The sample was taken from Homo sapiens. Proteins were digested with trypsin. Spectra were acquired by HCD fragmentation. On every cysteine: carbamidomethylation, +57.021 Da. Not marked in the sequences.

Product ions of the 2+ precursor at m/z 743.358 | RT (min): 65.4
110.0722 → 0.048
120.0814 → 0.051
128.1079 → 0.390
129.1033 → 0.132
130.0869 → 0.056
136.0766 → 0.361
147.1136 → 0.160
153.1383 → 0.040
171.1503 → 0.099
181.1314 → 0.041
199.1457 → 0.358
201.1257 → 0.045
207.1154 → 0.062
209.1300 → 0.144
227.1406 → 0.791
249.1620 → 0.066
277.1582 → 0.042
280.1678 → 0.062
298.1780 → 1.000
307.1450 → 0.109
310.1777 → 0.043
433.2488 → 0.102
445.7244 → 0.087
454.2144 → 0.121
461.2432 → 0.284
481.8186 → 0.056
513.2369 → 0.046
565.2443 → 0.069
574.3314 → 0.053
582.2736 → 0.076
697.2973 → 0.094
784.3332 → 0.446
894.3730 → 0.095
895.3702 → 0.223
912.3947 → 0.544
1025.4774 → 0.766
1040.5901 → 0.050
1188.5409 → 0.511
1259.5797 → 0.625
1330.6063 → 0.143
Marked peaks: 120.0814 imm. F, 128.1079 a(1), 129.1033 y(1)-18, 130.0869 y(1)-17, 136.0766 imm. Y, 147.1136 y(1), 199.1457 a(2), 209.1300 b(2)-18, 227.1406 b(2), 249.1620 internal YL-28, 277.1582 internal YL, 280.1678 b(3)-18, 298.1780 b(3), 307.1450 y(2), 433.2488 a(4), 454.2144 y(3), 461.2432 b(4), 513.2369 y(8)(2+), 565.2443 y(4)-17, 574.3314 b(5), 582.2736 y(4), 697.2973 y(5), 784.3332 y(6), 895.3702 y(7)-17, 912.3947 y(7), 1025.4774 y(8), 1188.5409 y(9), 1259.5797 y(10), 1330.6063 y(11)
Assignment: [+42.0106]-IAAYLQSDQFCK (prob. 0.99)
Calculated monoisotopic mass: 1484.6970 Da
Matched intensity: 92%
Cleavages seen: 11 of 11
Protein's organism: Homo sapiens
Neutral mass: 1484.701 Da
Residues whose order the peaks leave open: none